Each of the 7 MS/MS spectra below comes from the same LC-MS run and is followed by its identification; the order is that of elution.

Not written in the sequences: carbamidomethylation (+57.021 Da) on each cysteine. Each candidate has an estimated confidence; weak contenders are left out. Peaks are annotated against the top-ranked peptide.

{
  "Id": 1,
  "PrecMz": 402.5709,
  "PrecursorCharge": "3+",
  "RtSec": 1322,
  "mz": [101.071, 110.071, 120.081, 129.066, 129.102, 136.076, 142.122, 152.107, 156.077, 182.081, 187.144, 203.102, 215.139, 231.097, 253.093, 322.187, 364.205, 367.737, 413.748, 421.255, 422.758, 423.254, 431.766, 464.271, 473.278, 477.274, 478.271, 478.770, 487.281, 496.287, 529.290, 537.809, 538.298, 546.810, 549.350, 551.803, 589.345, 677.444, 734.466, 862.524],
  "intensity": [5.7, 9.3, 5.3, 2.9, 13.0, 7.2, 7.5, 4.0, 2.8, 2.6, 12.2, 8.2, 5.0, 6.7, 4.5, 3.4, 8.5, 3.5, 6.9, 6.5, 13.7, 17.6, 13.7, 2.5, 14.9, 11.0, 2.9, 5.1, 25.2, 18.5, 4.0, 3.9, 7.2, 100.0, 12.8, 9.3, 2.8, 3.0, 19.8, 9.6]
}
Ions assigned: 101.07 (Q immonium); 120.08 (F immonium); 187.14 (a2); 203.10 (internal TE-CO); 215.14 (b2); 231.10 (internal TE); 322.19 (y2); 367.74 (y6 2+); 421.26 (y3); 423.25 (y7-NH3 2+); 431.77 (y7 2+); 487.28 (y8-H2O 2+); 496.29 (y8 2+); 537.81 (y9-H2O 2+); 538.30 (y9-NH3 2+); 546.81 (y9 2+); 549.35 (y4); 677.44 (y5); 734.47 (y6); 862.52 (y7)
Match: LTEQGKKVRF (99%)
Protein: NAD(P) transhydrogenase, mitochondrial (NNT, Q13423)

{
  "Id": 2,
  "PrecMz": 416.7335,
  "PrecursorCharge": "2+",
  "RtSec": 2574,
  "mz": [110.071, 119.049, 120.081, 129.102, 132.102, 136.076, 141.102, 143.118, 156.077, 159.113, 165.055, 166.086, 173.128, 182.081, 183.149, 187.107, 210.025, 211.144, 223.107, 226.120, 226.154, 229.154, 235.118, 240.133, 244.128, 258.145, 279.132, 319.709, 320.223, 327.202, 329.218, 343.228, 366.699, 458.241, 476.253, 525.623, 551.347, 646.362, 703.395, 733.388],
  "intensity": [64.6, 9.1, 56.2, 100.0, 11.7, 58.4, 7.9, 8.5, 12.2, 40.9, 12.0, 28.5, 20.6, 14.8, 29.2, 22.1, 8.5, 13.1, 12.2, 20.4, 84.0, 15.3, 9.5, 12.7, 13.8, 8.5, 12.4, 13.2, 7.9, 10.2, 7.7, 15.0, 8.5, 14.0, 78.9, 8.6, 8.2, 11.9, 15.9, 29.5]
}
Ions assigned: 159.11 (a2); 187.11 (b2); 226.12 (b3-H2O); 240.13 (internal SGL-H2O); 244.13 (b3); 258.15 (internal SGL); 327.20 (internal PKT); 458.24 (y4-H2O); 476.25 (y4); 646.36 (y6); 733.39 (y7)
Match: VSGLPKTM (99%)

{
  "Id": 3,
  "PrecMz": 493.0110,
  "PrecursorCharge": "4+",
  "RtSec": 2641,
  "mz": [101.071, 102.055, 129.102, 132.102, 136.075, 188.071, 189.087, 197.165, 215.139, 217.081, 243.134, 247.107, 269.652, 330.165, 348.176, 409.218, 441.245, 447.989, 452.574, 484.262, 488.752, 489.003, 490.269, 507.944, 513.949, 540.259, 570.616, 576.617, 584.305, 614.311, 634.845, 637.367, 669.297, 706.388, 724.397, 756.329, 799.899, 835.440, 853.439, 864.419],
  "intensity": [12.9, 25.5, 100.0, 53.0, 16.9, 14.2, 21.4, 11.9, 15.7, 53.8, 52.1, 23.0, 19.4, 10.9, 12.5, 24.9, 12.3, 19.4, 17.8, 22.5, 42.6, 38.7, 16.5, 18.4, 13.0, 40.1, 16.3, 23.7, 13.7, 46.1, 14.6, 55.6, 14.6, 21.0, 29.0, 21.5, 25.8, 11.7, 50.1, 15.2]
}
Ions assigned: 102.06 (E immonium); 136.08 (Y immonium); 409.22 (y3); 452.57 (y11 3+); 484.26 (b8-NH3 2+); 488.75 (parent-NH3 4+); 489.00 (parent-NH3 4+ iso1); 540.26 (y4); 576.62 (y14 3+); 614.31 (b5); 669.30 (y5); 756.33 (y6); 799.90 (y13 2+); 864.42 (y14 2+)
Match: KLENELRTTKSEMARY (90%)
Protein: Neurofilament light polypeptide (NEFL, P07196)

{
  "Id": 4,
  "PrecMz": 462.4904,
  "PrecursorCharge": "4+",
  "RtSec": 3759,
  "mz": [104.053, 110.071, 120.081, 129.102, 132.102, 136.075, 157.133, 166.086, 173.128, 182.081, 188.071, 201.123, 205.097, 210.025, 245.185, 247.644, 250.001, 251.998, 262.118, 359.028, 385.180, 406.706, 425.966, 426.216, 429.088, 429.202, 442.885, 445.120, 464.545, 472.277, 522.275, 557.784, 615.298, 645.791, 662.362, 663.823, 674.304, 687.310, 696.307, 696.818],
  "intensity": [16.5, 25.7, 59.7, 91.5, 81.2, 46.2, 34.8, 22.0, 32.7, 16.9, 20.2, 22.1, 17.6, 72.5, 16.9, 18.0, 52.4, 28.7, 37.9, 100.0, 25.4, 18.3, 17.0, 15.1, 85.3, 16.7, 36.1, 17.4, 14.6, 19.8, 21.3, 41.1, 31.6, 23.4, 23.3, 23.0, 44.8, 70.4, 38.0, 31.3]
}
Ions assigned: 110.07 (H immonium); 132.10 (y1); 136.08 (Y immonium); 245.19 (y2); 464.55 (b11 3+); 522.28 (internal EVRH); 645.79 (b10 2+); 687.31 (b11-H2O 2+); 696.31 (b11 2+)
Match: YPEVRHHCPNTPIIL via the M+1 peak (85%)
Protein: Ras-related C3 botulinum toxin substrate 1 (RAC1, P63000)

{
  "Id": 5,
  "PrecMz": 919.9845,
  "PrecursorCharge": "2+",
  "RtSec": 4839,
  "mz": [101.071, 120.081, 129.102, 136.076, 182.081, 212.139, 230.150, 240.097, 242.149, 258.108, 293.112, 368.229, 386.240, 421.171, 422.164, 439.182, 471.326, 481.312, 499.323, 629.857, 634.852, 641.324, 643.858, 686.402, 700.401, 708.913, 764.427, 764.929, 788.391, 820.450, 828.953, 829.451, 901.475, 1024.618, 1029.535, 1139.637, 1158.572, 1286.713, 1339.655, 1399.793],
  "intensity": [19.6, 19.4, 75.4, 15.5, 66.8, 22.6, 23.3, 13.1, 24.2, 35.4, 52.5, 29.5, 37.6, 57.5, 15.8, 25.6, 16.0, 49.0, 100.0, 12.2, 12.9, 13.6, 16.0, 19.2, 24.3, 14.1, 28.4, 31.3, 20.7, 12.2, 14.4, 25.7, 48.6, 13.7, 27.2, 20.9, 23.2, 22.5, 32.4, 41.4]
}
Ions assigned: 101.07 (Q immonium); 120.08 (F immonium); 129.10 (a2); 136.08 (Y immonium); 182.08 (y1); 230.15 (a3); 240.10 (internal QE-H2O); 242.15 (internal LQ); 258.11 (internal QE); 293.11 (y2-H2O); 368.23 (b4-H2O); 386.24 (b4); 421.17 (y3-H2O); 439.18 (y3); 471.33 (a5); 481.31 (b5-H2O); 499.32 (b5); 634.85 (b12-H2O 2+); 641.32 (internal PKQTAD); 643.86 (b12 2+); 700.40 (b13 2+); 764.43 (b14 2+); 764.93 (b14 2+ iso1); 828.95 (b15 2+); 829.45 (b15 2+ iso1); 1024.62 (b10); 1139.64 (b11); 1286.71 (b12); 1339.66 (y11); 1399.79 (b13)
Match: VGTKLPKQTADFLQEY via the M+1 peak (99%)
Protein: A-kinase anchor protein 8-like (AKAP8L, Q9ULX6)

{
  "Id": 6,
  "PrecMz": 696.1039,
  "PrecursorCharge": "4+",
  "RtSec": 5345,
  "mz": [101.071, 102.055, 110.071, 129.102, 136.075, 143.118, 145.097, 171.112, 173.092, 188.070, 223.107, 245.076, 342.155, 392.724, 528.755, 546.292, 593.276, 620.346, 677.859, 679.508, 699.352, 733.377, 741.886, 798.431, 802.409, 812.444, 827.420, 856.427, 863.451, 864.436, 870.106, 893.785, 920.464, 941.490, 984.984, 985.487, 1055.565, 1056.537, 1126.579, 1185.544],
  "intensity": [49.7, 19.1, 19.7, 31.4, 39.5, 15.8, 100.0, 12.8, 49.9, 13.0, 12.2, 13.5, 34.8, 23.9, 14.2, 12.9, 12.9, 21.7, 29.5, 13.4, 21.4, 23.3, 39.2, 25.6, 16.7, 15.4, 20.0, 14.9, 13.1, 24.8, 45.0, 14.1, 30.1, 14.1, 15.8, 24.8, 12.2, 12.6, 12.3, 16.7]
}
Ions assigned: 101.07 (Q immonium); 102.06 (E immonium); 110.07 (H immonium); 143.12 (internal VA-CO); 145.10 (a2); 171.11 (internal VA); 173.09 (b2); 245.08 (internal ED); 342.16 (y2); 528.76 (b9 2+); 593.28 (b10 2+); 620.35 (y11 2+); 677.86 (y12 2+); 699.35 (b6); 733.38 (y13-NH3 2+); 741.89 (y13 2+); 798.43 (y14 2+); 812.44 (b7); 827.42 (y21 3+); 856.43 (y7); 870.11 (y22 3+); 893.79 (y23 3+); 920.46 (y16 2+); 984.98 (y17 2+); 985.49 (y17 2+ iso1); 1055.57 (y9); 1185.54 (b10)
Match: TAQNRQLEDELQDLAAKKESVAHW via the M+1 peak (99%)
Protein: Serine/threonine-protein kinase MRCK beta (CDC42BPB, Q9Y5S2)

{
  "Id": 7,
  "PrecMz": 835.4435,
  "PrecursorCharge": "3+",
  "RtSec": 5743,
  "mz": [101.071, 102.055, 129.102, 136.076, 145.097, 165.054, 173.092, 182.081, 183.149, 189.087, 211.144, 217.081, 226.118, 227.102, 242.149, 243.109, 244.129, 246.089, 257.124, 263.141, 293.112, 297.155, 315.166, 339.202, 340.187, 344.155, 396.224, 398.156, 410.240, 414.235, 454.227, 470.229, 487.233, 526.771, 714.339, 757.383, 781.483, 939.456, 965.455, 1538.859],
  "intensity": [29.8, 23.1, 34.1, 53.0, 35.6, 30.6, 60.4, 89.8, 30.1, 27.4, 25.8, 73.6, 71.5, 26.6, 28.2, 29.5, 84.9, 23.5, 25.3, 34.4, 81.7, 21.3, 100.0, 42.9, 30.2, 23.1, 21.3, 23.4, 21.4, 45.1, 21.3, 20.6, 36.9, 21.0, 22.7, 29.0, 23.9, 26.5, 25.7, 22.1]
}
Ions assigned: 101.07 (Q immonium); 102.06 (E immonium); 136.08 (Y immonium); 145.10 (a2); 173.09 (b2); 182.08 (y1); 183.15 (internal PI-CO); 189.09 (internal SE-CO); 211.14 (internal PI); 217.08 (internal SE); 226.12 (b3-H2O); 227.10 (internal EP); 242.15 (internal QI); 244.13 (b3); 257.12 (internal GAQ); 293.11 (y2-H2O); 297.16 (b4-H2O); 315.17 (b4); 339.20 (internal QPI); 340.19 (internal LEP); 344.16 (internal SGAQ); 396.22 (b5-H2O); 398.16 (y3); 410.24 (internal AQPI); 414.24 (b5); 757.38 (b9); 965.46 (y9)
Match: TAAAVSGAQPILSKLEPQIASASEY via the M+2 peak (90%)
Protein: Perilipin-3 (PLIN3, O60664)

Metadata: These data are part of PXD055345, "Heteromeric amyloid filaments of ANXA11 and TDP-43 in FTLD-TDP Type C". The sample was taken from Homo sapiens. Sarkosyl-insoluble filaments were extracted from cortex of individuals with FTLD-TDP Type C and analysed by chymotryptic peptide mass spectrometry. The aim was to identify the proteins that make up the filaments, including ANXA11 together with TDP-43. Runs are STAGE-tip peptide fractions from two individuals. Experimental condition: material: prefrontal cortex, sarkosyl-insoluble filament extract; clinical group: FTLD-TDP type C; extract: sarkosyl-insoluble, chymotrypsin digest; fraction: 4. The peptides come from proteins digested with chymotrypsin. Mass spectrometer Q Exactive Plus, fragmentation HCD.